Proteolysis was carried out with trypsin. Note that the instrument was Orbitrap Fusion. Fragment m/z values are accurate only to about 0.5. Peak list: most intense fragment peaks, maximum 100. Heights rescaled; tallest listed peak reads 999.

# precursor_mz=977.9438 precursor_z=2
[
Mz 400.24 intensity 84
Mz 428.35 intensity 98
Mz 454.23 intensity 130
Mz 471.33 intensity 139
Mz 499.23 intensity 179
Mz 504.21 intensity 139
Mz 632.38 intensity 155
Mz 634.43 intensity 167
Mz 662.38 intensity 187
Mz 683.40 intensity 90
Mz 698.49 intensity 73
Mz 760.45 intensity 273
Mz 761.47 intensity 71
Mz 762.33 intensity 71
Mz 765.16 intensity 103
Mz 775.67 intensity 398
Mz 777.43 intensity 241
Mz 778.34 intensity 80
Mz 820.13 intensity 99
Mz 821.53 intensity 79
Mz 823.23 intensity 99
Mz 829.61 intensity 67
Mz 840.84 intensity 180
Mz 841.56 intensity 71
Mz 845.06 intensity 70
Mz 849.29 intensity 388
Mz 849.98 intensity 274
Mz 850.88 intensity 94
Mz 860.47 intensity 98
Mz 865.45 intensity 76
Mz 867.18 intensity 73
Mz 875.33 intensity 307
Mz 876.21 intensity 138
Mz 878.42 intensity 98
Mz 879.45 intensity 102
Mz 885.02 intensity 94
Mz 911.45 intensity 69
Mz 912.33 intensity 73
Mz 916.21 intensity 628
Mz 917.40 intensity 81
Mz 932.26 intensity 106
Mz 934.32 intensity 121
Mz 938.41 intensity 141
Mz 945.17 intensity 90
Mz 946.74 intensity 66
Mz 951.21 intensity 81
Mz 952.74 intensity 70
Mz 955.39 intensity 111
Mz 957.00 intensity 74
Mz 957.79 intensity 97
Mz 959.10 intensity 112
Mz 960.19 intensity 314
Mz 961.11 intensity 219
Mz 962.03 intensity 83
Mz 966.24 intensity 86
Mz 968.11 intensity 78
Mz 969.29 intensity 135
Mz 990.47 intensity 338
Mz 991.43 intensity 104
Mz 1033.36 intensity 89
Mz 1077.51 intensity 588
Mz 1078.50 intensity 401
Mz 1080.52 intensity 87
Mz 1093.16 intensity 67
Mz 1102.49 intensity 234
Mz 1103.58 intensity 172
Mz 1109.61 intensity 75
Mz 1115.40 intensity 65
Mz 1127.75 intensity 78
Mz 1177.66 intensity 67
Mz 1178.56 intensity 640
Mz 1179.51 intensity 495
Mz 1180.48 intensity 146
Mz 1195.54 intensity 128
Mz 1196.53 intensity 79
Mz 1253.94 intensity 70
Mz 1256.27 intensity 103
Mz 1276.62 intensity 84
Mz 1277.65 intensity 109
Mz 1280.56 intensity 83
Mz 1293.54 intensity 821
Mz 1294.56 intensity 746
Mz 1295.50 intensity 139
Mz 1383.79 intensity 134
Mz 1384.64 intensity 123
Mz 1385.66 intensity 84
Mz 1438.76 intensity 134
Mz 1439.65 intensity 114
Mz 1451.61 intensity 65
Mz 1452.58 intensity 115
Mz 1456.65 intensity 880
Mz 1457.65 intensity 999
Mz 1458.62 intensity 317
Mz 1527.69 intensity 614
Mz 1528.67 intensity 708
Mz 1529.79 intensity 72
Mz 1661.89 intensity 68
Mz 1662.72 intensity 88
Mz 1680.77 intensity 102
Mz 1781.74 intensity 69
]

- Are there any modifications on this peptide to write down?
  None.

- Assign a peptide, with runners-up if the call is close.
  WAGLAYDTSDDQQDITR
Confidence in the match: 99%

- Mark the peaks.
  y4 at 504.21, y5 at 632.38, y6 at 760.45, y7 at 875.33, y8 at 990.47, y9 at 1077.51, y10 at 1178.56, y11 at 1293.54, y12 at 1456.65, y13 at 1527.69, y15^2 at 849.29, y16^2 at 885.02, b4 at 428.35, b5 at 499.23, b6 at 662.38, b7 at 777.43, b8 at 878.42, b10 at 1080.52, b11 at 1195.54, b13 at 1451.61, y15-17 at 1680.77, b8-18 at 860.47, b15-17 at 1662.72, a4 at 400.24, a5 at 471.33, a6 at 634.43, y6 M+1 at 761.47, b7 M+1 at 778.34, y7 M+1 at 876.21, y8 M+1 at 991.43, y9 M+1 at 1078.50, y10 M+1 at 1179.51, b11 M+1 at 1196.53, y11 M+1 at 1294.56, y12 M+1 at 1457.65, y13 M+1 at 1528.67

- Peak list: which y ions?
  y4, y5, y6, y7, y8, y9, y10, y11, y12, y13, y15 and y16.

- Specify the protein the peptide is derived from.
  Ribulose bisphosphate carboxylase/oxygenase activase, chloroplastic (KP509_28G001900, A0A8T2RAE8), residues 78 to 94 (other genes whose proteins hold it: 4).